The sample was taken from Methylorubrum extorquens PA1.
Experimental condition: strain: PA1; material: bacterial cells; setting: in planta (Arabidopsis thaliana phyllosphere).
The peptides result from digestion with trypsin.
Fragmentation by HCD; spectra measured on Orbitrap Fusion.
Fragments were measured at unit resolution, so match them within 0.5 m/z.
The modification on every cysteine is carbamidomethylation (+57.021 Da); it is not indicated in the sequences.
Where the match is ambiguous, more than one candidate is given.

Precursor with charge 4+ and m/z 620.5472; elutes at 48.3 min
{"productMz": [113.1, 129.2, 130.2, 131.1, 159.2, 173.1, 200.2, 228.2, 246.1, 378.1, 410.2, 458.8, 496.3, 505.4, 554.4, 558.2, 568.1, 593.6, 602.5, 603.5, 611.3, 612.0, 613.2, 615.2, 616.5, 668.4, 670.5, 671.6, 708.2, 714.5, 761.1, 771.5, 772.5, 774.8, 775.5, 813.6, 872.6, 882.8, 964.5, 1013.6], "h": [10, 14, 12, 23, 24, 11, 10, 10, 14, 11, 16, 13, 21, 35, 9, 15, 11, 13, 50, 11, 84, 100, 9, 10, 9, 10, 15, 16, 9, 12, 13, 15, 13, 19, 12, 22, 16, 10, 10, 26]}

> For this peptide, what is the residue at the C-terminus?
The residue is lysine (K).

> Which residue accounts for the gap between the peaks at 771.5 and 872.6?
The spacing comes out at 101.1. That corresponds to threonine (T), residue mass 101.0.

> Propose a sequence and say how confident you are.
1. GTAEGHYGWDAIPDHTTGGGGPVVK (prob. 99%)

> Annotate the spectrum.
246.1,y(2)
670.5,y(8)
771.5,y(9)
872.6,y(10)
505.4,y(11)^2
611.3,y(13)^2
761.1,y(16)^2
882.8,y(18)^2
964.5,y(19)^2
129.2,y(1)-18
228.2,y(2)-18
602.5,y(13)-18^2
131.1,a(2)

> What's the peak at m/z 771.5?
m/z: 771.5 | Ion: y(9) | Description: the last 9 residues (TGGGGPVVK), charge 1+